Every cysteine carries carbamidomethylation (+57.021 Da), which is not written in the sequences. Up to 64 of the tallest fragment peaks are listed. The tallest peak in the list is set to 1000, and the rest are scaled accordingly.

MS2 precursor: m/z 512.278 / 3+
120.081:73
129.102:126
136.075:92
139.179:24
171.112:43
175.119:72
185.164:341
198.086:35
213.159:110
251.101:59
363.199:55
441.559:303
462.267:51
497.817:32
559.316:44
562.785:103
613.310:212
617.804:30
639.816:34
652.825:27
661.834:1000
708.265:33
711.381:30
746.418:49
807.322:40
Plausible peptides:
1. IVPTINEGAGVVTSR, carrying a sodium ion in place of a proton (+21.982 Da) at an undetermined site | fairly high
Protein: Acetyl-CoA hydrolase (acer-1, Q18599) | Residues: 403-417 | Taxon: Caenorhabditis elegans
What each peak is:
661.83: y13++
185.16: a2
441.56: y13+++
613.31: y12++
213.16: b2
562.79: y11++
175.12: y1
363.20: y3
462.27: y4
746.42: y8
711.38: y14++
652.83: y13-H2O++

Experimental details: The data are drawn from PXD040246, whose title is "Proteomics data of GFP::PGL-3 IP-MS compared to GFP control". Organism(s): Caenorhabditis elegans. The sample: material: embryos; treatment: heat stress (26 °C); extract: GFP-Trap immunoprecipitation. The proteins had been digested by trypsin. Spectra from Orbitrap Exploris 480, fragmentation method HCD.